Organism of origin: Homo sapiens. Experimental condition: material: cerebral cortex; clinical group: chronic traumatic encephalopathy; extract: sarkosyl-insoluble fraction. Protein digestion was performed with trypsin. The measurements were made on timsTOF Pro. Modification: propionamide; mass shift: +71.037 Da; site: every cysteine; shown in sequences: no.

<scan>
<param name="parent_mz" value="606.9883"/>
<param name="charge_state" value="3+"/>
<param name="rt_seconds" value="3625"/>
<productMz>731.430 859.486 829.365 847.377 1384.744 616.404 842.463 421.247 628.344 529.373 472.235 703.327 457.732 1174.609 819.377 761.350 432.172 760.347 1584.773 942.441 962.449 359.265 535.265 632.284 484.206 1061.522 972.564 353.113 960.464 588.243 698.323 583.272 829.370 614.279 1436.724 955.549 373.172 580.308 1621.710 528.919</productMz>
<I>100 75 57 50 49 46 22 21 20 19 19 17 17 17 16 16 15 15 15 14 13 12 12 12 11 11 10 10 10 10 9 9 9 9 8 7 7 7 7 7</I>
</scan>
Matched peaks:
  359.27 y3 +VLK
  529.37 y5 +GI
  616.40 y6 +S
  731.43 y7 +D
  859.49 y8 +Q
  972.56 y9 +L
  432.17 b3 +MYH
  632.28 b5 +SL
  703.33 b6 +A
  760.35 b7 +G
  847.38 b8 +S
  960.46 b9 +L
  842.46 y8-17
  421.25 y8-18^2
  955.55 y9-17
  614.28 b5-18
  829.37 b8-18
  942.44 b9-18
  819.38 a8
  373.17 int DSGI
Ranked matches:
  MYHSLAGSLQDSGIVLK (0.99)
Mods: none
Calculated monoisotopic mass: 1817.9346 Da
Error: +4.7 ppm
From protein: Nesprin-1 (SYNE1, Q8NF91)
Location: 4817-4833
Precursor neutral mass: 1817.943 Da